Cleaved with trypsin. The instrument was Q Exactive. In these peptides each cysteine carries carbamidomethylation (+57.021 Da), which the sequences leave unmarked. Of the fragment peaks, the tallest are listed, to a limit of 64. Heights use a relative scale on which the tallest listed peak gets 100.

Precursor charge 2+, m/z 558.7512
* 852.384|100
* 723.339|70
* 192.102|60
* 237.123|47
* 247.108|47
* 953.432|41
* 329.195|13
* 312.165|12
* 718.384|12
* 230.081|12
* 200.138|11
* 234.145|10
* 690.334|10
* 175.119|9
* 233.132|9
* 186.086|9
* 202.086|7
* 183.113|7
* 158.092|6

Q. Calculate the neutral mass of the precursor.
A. Using (m/z − 1.00728) × 2, the mass is 1115.488 Da.

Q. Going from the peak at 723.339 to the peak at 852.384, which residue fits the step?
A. Gap 129.045: glutamate (E), residue mass 129.043.

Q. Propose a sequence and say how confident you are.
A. YTEGSSYGPR
Certainty: confident
Next best: none found

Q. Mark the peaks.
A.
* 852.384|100 y8
* 723.339|70 y7
* 192.102|60 unknown
* 237.123|47 a2
* 247.108|47 b2-H2O
* 953.432|41 y9
* 329.195|13 y3
* 312.165|12 y3-NH3
* 718.384|12 unknown
* 230.081|12 unknown
* 200.138|11 unknown
* 234.145|10 unknown
* 690.334|10 unknown
* 175.119|9 y1
* 233.132|9 unknown
* 186.086|9 unknown
* 202.086|7 unknown
* 183.113|7 unknown
* 158.092|6 y1-NH3

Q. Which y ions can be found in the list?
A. y1, y3, y7, y8 and y9.

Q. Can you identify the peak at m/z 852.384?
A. m/z: 852.384 | Ion: y8 | Description: the last 8 residues (EGSSYGPR), charge 1+

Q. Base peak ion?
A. Identity of m/z 852.384: y8 - the last 8 residues (EGSSYGPR), charge 1+.